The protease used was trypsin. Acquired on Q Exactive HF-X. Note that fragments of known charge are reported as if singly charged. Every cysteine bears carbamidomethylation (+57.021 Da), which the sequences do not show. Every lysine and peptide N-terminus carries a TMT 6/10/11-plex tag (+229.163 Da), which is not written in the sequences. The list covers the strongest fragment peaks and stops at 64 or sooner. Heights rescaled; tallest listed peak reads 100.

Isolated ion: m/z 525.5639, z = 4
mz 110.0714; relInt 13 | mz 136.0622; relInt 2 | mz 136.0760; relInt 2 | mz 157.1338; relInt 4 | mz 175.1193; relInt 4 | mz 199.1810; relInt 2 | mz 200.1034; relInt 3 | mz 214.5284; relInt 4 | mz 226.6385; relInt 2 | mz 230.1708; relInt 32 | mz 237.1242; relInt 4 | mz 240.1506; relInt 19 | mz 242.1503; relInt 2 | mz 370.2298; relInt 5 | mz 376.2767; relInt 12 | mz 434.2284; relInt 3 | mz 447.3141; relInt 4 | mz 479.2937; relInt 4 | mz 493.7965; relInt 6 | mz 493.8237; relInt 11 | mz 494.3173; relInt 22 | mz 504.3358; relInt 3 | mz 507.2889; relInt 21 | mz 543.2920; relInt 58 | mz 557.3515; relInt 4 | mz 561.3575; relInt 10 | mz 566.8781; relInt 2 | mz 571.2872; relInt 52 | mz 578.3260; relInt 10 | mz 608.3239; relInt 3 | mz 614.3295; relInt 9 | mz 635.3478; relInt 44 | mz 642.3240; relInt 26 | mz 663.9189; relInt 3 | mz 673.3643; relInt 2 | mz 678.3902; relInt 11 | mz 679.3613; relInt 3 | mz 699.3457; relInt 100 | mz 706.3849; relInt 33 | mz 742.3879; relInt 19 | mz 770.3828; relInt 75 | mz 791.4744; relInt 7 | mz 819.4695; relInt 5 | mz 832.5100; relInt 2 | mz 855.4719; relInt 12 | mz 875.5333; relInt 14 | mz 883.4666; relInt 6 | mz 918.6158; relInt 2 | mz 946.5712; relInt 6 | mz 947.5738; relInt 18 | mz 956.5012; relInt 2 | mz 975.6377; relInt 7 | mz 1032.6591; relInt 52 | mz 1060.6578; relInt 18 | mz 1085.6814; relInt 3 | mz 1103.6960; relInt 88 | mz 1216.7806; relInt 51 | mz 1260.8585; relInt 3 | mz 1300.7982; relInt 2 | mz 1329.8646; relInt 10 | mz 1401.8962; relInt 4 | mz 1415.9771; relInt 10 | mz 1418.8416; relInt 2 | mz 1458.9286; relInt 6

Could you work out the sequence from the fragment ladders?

The precursor's neutral mass is 2098.226 Da, given m/z 525.5639 and charge 4+.

y ions in order from the C-terminus, measured from water plus a proton (19.018):
y1 376.2767: +357.2589 = K(+229.16)
y2 447.3141: +71.0374 = A
y3 504.3358: +57.0217 = G
y4 561.3575: +57.0217 = G
y5 918.6158: +357.2583 = K(+229.16)
y6 975.6377: +57.0219 = G
y7 1032.6591: +57.0214 = G
y8 1103.6960: +71.0369 = A
y9 1216.7806: +113.0846 = L/I
y10 1329.8646: +113.0840 = L/I
From the last y ion to the intact peptide (MH+): 769.37 = an open gap

Beginning at a proton (1.007), read the b ions from the N-terminus:
b2 434.2284: +433.2211 = a gap that could be G + M(+15.99), after taking off the terminal +229.16
b3 571.2872: +137.0588 = H
b4 642.3240: +71.0368 = A
b5 699.3457: +57.0217 = G
b6 770.3828: +71.0371 = A
b7 883.4666: +113.0838 = L/I

From these steps alone: [433.2211 Da]HAGALLAGGKGGAK. Any L could be I.

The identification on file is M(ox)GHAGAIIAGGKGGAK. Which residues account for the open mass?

- (tmt)-M(ox)G: calculated 433.220, observed 433.2211
Whole peptide: calculated 2098.229 Da, measured 2098.226.

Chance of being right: 0.99
Annotated peaks: {"y(1)": 376.2767, "y(2)": 447.3141, "y(3)": 504.3358, "y(4)": 561.3575, "y(5)": 918.6158, "y(6)": 975.6377, "y(7)": 1032.6591, "y(8)": 1103.6960, "y(9)": 1216.7806, "y(10)": 1329.8646, "b(2)": 434.2284, "b(3)": 571.2872, "b(4)": 642.3240, "b(5)": 699.3457, "b(6)": 770.3828, "b(7)": 883.4666, "b(2)-CH4SO": 370.2298, "b(3)-CH4SO": 507.2889, "b(4)-CH4SO": 578.3260, "b(5)-CH4SO": 635.3478, "b(6)-CH4SO": 706.3849, "b(7)-CH4SO": 819.4695, "a(3)": 543.2920, "a(4)": 614.3295, "a(6)": 742.3879, "a(7)": 855.4719, "internal AGA": 200.1034, "internal GAI": 242.1503, "Imm-H": 110.0714, "tag ion": 230.1708}